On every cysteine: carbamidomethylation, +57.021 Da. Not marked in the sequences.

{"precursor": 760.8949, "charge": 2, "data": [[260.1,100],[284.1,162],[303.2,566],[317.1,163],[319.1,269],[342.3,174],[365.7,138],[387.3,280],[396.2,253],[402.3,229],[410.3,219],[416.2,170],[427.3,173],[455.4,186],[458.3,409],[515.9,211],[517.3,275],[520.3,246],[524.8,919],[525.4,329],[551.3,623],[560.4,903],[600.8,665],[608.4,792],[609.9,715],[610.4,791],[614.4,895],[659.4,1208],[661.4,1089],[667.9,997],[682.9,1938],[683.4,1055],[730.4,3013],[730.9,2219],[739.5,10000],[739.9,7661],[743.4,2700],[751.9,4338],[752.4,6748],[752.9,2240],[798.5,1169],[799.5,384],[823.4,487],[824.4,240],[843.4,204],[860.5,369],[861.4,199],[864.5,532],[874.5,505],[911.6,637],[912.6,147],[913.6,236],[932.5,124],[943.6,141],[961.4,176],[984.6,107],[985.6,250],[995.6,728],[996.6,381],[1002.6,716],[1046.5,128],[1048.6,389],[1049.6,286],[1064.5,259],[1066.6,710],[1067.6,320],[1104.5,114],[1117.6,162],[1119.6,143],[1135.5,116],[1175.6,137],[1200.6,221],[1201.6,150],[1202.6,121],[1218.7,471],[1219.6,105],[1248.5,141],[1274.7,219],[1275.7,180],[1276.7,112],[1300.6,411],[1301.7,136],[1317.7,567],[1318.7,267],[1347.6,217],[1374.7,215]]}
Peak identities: 303.2 -> y3; 402.3 -> y4; 560.4 -> y6; 661.4 -> y7; 798.5 -> y8; 911.6 -> y9; 1048.6 -> y10; 524.8 -> y10++; 682.9 -> y14++; 610.4 -> b6; 860.5 -> b8; 961.4 -> b9; 1119.6 -> b11; 1218.7 -> b12; 1317.7 -> b13; 659.4 -> b13++; 1374.7 -> b14; 1347.6 -> y14-NH3; 1200.6 -> b12-H2O; 751.9 -> prec-H2O++; 799.5 -> y8 13C; 861.4 -> b8 13C; 912.6 -> y9 13C; 1049.6 -> y10 13C; 1201.6 -> b12-H2O 13C; 1219.6 -> b12 13C; 1318.7 -> b13 13C
Rank 1: (carb)-LSGGDHLHTGTVVGK
Match probability: 85%
Runners-up: none of these, probability 15%
Formula: C64H105N21O22
Calculated monoisotopic mass: 1519.7743 Da
Precursor error: +0.6 ppm
Matched intensity: 26%
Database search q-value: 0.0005
Protein match: Ribulose bisphosphate carboxylase large chain (cbbL, A0A1E7YS71)
Protein positions: 312-326
Protein's organism: Acidithiobacillus caldus
Order not shown by the fragments: S2-D5, G10-T11

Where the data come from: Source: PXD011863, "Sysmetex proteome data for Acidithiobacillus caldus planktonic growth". Organism(s): Acidithiobacillus caldus. Experimental condition: material: planktonic cells. The protein sample was treated with trypsin for digestion. The peptides were measured on LTQ Orbitrap Elite. The fragment scans are low resolution (about ±0.5 m/z).